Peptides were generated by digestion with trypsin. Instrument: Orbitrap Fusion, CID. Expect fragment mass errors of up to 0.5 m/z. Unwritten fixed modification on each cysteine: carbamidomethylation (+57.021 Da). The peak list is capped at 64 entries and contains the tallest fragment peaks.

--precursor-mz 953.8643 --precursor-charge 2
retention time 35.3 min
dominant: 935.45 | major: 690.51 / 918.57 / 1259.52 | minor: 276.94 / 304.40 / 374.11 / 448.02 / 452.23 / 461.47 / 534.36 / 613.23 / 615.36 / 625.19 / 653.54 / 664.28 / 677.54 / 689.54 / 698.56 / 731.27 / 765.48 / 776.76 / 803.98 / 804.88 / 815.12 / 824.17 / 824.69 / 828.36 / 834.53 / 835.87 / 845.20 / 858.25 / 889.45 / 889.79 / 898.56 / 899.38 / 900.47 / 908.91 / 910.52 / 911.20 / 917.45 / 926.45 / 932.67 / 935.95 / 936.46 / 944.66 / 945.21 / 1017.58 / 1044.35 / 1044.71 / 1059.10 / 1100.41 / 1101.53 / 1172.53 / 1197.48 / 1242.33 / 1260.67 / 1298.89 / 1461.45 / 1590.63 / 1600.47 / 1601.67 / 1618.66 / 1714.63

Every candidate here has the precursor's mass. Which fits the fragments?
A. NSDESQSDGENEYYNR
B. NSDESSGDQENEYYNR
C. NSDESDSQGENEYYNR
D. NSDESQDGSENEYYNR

The peptide is NSDESDSQGENEYYNR (C). How many b and y ions does each candidate match? 8 for A, 8 for B, 10 for C and 8 for D.

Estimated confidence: high, 99%
Peak labels: [(452.23, "y3"), (615.36, "y4"), (858.25, "y6"), (1044.35, "y8"), (1172.53, "y9"), (1259.52, "y10"), (1461.45, "y12"), (731.27, "y12++"), (1590.63, "y13"), (1618.66, "b14"), (1242.33, "y10-NH3"), (845.20, "b8-H2O"), (1600.47, "b14-H2O"), (1714.63, "b15-H2O"), (945.21, "precursor-H2O++"), (1260.67, "y10 M+1")]